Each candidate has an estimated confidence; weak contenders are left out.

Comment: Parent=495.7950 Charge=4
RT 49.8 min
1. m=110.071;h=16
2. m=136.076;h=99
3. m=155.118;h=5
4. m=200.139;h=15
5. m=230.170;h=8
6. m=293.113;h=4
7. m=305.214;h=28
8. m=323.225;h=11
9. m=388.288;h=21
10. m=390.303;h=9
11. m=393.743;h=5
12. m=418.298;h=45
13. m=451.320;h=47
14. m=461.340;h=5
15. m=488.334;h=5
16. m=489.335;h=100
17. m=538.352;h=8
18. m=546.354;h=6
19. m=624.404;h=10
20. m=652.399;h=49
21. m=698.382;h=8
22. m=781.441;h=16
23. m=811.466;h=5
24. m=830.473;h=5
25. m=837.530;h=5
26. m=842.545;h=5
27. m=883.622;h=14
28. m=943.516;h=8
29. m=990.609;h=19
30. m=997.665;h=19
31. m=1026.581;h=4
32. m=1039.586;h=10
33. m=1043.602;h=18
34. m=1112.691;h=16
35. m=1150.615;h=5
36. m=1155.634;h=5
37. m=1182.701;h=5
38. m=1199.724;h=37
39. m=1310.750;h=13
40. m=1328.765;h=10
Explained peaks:
451.320 → y1
883.622 → y2
997.665 → y3
1112.691 → y4
1199.724 → y5
1328.765 → y6
418.298 → b1
489.335 → b2
652.399 → b3
781.441 → b4
1182.701 → y5-NH3
1310.750 → y6-H2O
390.303 → a1
461.340 → a2
624.404 → a3
293.113 → internal YE
136.076 → immonium Y
305.214 → whole tag
Match: (tmtpro)-LAYESDNK(tmtpro)K(tmtpro)
Confidence in the match: 99%
Chemical formula: C70[13C]21H149N15[15N]6O26 | Calculated monoisotopic mass: 1979.1509 Da | Precursor error: -0.0 ppm | Cleavages seen: 8 of 8 | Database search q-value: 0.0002 | Protein match: Tetratricopeptide repeat protein 19, mitochondrial (Ttc19, D4A6D7) | Residues: 116-124 | Taxon: Rattus norvegicus | Order taken from the database: none

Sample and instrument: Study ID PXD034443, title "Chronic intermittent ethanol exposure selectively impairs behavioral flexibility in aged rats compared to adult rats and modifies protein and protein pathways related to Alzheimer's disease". Source species: Rattus norvegicus. Conditions of this sample: material: hippocampus; time: young adult (8 weeks old at start); tmt mix: ethanol gavage and water gavage rats; fraction: 8. Proteins were subjected to digestion with trypsin. Spectra from Q Exactive HF.